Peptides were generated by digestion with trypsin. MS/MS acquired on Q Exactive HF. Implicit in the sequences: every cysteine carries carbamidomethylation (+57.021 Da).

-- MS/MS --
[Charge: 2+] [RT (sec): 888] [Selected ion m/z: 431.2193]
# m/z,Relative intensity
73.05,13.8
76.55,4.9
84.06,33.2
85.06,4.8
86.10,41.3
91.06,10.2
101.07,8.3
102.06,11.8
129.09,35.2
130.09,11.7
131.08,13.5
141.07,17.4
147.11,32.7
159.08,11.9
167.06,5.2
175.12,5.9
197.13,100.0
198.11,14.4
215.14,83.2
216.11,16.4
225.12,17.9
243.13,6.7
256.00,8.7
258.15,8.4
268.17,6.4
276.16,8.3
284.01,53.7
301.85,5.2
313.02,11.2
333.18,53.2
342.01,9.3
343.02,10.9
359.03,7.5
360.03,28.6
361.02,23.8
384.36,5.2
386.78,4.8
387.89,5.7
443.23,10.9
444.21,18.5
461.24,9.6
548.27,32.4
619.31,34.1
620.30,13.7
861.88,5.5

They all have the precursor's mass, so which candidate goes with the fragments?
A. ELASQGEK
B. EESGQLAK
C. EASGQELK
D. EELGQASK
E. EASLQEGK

A
Counting the matched b and y ions gives 6 for A, 1 for B, 1 for C, 1 for D and 3 for E.

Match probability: 99%
Annotation:
immonium L/I: 86.10
immonium Q: 101.07
a1: 102.06
y1-NH3: 130.09
int AS-CO: 131.08
int AS-H2O: 141.07
y1: 147.11
int AS: 159.08
a2: 215.14
b2-H2O: 225.12
y2-H2O: 258.15
y2: 276.16
y3: 333.18
y4-H2O: 443.23
y4-NH3: 444.21
y4: 461.24
y5: 548.27
y6: 619.31